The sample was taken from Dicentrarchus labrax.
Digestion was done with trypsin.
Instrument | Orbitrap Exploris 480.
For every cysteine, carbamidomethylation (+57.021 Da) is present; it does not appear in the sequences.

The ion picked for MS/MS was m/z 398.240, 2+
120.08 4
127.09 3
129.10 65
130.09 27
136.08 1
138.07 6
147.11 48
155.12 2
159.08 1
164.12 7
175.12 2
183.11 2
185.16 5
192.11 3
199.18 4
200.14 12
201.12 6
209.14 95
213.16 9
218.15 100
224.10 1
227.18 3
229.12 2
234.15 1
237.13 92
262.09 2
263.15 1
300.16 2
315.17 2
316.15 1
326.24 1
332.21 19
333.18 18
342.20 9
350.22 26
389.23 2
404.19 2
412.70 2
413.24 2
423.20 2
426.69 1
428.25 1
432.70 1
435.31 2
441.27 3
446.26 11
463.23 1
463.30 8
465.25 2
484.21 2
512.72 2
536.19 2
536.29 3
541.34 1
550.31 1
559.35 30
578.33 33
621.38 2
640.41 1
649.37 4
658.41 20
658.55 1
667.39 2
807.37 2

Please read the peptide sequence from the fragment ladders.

Precursor: m/z 398.240; charge: 2+; neutral mass: 794.465 Da.

y ladder, starting at 19.018 for water plus a proton, read from the C-terminus:
y1 147.11: +128.09 = K
y2 218.15: +71.04 = A
y3 333.18: +115.03 = D
y4 446.26: +113.08 = L/I
y5 559.35: +113.09 = L/I
y6 658.41: +99.06 = V
Last y -> MH+ (whole peptide): 137.06 = H

From a start of one proton (1.007), the b ions read from the N-terminal end:
b2 237.13: +236.12 = a gap consistent with H + V
b3 350.22: +113.09 = L/I
b4 463.30: +113.08 = L/I
b5 578.33: +115.03 = D
b6 649.37: +71.04 = A
Last b ion to whole peptide (MH+, less water): 128.09 = K

Spectrum assigned to HVIIDAK (calc. 794.465 Da). Telling L from I takes more than these masses.

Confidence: confident, 99%
Marked peaks: 129.10 -> y1-18; 130.09 -> y1-17; 147.11 -> y1; 185.16 -> internal VI-28; 199.18 -> internal II-28; 200.14 -> y2-18; 201.12 -> y2-17; 209.14 -> a2; 213.16 -> internal VI; 218.15 -> y2; 227.18 -> internal II; 229.12 -> internal ID; 237.13 -> b2; 300.16 -> internal IDA; 315.17 -> y3-18; 316.15 -> y3-17; 326.24 -> internal VII; 332.21 -> b3-18; 333.18 -> y3; 342.20 -> internal IID; 350.22 -> b3; 389.23 -> p-18(2+); 413.24 -> internal IIDA; 428.25 -> y4-18; 435.31 -> a4; 441.27 -> internal VIID; 446.26 -> y4; 463.30 -> b4; 541.34 -> y5-18; 559.35 -> y5; 578.33 -> b5; 640.41 -> y6-18; 649.37 -> b6; 658.41 -> y6